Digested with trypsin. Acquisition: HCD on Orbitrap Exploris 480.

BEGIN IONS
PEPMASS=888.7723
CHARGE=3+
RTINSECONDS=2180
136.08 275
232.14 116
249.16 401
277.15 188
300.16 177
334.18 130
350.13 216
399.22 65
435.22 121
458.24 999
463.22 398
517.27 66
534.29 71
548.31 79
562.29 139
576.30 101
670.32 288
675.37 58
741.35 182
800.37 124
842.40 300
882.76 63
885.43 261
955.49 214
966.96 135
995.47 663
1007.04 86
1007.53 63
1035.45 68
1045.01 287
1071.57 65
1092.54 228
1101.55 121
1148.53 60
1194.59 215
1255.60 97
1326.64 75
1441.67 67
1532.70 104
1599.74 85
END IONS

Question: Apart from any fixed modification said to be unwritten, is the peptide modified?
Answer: No, there is none to report.

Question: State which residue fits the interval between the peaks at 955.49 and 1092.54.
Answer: The gap equals 137.05 and corresponds to histidine (H), which has a residue mass of 137.06.

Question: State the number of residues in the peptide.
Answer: 25 residues.

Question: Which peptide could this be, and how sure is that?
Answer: IYGELVGYGISADAYHLTAPDPEGR
Confidence: very strong, 99%
Other contenders: none close

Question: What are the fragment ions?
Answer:
- 136.08: immonium Y
- 232.14: y2
- 249.16: a2
- 277.15: b2
- 300.16: int GEL
- 334.18: b3
- 350.13: int YGE
- 399.22: int GELV
- 435.22: a4
- 458.24: y4
- 463.22: b4
- 548.31: a5
- 576.30: b5
- 670.32: y6
- 675.37: b6
- 741.35: y7
- 800.37: y15^2
- 842.40: y8
- 885.43: y17^2
- 955.49: y9
- 966.96: y18^2
- 995.47: y19^2
- 1045.01: y20^2
- 1092.54: y10
- 1101.55: y21^2
- 1194.59: y23^2
- 1255.60: y11
- 1326.64: y12
- 1441.67: y13
- 1599.74: y15

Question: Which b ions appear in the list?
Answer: b2, b3, b4, b5 and b6.

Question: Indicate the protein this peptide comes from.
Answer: 3-oxoacyl-[acyl-carrier-protein] synthase 2 (Amuc_1327, B2UKM8), residues 255 to 279.

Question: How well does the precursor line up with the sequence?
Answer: Using the theoretical m/z of 888.7695, one obtains an error of +3.1 ppm.

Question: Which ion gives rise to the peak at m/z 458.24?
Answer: The peak at m/z 458.24 comes from y4, that is, the last 4 residues (PEGR), charge 1+.